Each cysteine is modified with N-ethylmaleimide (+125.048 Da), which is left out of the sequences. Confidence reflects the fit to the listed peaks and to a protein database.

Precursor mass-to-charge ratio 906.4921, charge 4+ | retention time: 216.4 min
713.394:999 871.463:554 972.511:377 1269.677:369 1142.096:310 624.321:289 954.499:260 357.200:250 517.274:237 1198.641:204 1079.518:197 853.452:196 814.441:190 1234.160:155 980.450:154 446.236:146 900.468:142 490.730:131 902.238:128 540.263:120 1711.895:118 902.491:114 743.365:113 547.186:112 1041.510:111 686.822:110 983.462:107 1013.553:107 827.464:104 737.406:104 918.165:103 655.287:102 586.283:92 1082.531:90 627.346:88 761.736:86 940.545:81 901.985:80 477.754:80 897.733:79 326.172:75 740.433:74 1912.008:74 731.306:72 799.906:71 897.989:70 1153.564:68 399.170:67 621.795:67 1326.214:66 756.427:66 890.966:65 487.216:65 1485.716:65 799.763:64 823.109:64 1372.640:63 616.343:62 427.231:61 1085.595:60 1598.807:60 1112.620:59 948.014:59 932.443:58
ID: ATGDAAVW[Dioxidation]KPEVDILLSLKNELAALTGTPVAGGQGK (good)
Theoretical neutral mass: 3621.9254 Da
Precursor mass error: +3.8 ppm
Intensity explained: 70%
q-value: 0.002
From protein: Methionine--tRNA ligase, cytoplasmic (MetRS, A1ZBE9)
Residues: 982-1017
Species: Drosophila melanogaster
Interpreted peaks:
| m/z | ion |
|---|---|
| 446.236 | y5 |
| 517.274 | y6 |
| 616.343 | y7 |
| 713.394 | y8 |
| 357.200 | y8 2+ |
| 814.441 | y9 |
| 871.463 | y10 |
| 972.511 | y11 |
| 1085.595 | y12 |
| 487.216 | b6 |
| 586.283 | b7 |
| 932.443 | b9 |
| 1372.640 | b13 |
| 686.822 | b13 2+ |
| 1485.716 | b14 |
| 743.365 | b14 2+ |
| 1598.807 | b15 |
| 799.906 | b15 2+ |
| 1711.895 | b16 |
| 1912.008 | b18 |
| 1142.096 | b21 2+ |
| 761.736 | b21 3+ |
| 1198.641 | b22 2+ |
| 1234.160 | b23 2+ |
| 823.109 | b23 3+ |
| 1269.677 | b24 2+ |
| 1326.214 | b25 2+ |
| 918.165 | b26 3+ |
| 853.452 | y10-H2O |
| 427.231 | y10-H2O 2+ |
| 954.499 | y11-H2O |
| 477.754 | y11-H2O 2+ |
| 948.014 | y20-NH3 2+ |
| 890.966 | b17-H2O 2+ |
| 901.985 | p-H2O 4+ |
| 902.238 | p-NH3 4+ |
| 326.172 | PEV internal |
| 902.491 | p-NH3 4+ M+1 |

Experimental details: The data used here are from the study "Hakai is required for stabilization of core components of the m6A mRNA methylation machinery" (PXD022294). Taxonomy: Drosophila melanogaster. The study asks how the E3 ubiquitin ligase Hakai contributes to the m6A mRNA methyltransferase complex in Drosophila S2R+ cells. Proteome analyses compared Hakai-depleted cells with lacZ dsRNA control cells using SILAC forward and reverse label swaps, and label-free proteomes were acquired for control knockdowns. The sample: strain: S2R+; material: cells; genotype: control knockdown (lacZ dsRNA). The digestion used trypsin. These are HCD spectra acquired on Q Exactive Plus.